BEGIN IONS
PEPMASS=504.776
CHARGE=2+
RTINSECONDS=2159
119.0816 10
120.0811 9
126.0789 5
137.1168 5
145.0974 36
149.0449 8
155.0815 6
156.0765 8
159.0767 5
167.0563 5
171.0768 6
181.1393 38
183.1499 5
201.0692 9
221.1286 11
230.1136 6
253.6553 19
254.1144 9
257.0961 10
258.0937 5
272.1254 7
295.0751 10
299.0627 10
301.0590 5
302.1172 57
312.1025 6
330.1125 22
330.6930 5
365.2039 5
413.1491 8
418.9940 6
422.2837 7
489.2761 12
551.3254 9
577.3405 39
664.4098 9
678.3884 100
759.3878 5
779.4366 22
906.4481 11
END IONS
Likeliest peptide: TQDLEGALR[Label:13C(6)] [confident, 99%]
Elemental formula: C35[13C]6H71N13O16
Protein's organism: Homo sapiens
Neutral mass: 1007.537 Da
Residues whose order the peaks leave open: T1-Q2, G6-L8
Peak assignments: 181.1393 = y1 | 230.1136 = b2 | 422.2837 = y4 | 551.3254 = y5 | 664.4098 = y6 | 779.4366 = y7

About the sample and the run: The material is from Homo sapiens. Sample details: strain: HAP1; material: cells; dose: 5 µM; time: 4 hours; extract: diGly (ubiquitin remnant) peptide enrichment. Enzyme: trypsin. Measured on Q Exactive Plus (HCD).